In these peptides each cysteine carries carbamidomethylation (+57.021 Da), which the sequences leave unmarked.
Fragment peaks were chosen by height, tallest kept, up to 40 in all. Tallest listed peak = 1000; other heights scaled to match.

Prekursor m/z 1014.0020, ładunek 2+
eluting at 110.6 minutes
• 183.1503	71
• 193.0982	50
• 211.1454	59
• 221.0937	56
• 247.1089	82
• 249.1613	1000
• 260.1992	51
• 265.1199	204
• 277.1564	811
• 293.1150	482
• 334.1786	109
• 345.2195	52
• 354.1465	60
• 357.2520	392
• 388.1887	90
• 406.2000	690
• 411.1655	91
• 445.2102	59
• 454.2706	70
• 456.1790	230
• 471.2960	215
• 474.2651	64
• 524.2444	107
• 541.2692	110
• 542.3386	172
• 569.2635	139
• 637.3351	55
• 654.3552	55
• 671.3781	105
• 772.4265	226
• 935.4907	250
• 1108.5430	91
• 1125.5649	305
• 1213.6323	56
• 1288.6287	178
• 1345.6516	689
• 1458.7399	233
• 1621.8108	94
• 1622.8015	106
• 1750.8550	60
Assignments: 260.20 (y2 +LK), 357.25 (y3 +P), 471.30 (y4 +N), 542.34 (y5 +A), 671.38 (y6 +E), 772.43 (y7 +T), 935.49 (y8 +Y), 1125.56 (y9 +W(+3.99)), 1288.63 (y10 +Y), 1345.65 (y11 +G), 1458.74 (y12 +L), 1621.81 (y13 +Y), 1750.86 (y14 +E), 277.16 (b2 +LY), 406.20 (b3 +E), 569.26 (b4 +Y), 454.27 (y4-NH3), 654.36 (y6-NH3), 1108.54 (y9-NH3), 388.19 (b3-H2O), 249.16 (a2), 541.27 (a4), 183.15 (internal PL-CO), 193.10 (internal GY-CO), 211.15 (internal PL), 221.09 (internal GY), 247.11 (internal YT-H2O), 265.12 (internal YT), 293.12 (internal YE), 334.18 (internal YLG), 354.15 (internal YW(+3.99)), 456.18 (internal YEY), 1622.80 (y13 M+1)
Interpretation: LYEYLGYW(+3.99)YTEANPLK (good)
Precursor mass error: +8.4 ppm | Matched intensity: 94% | Bonds covered: 13 of 15 | Order not shown by the fragments: L1-Y2, L15-K16

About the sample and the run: The sample was obtained from Bombyx mori. Recorded for this sample: material: whole animal; time: egg, freshly laid (white); stage: egg. The proteins underwent trypsin digestion. The mass spectrometer used was Orbitrap Exploris 480, with HCD as the fragmentation method.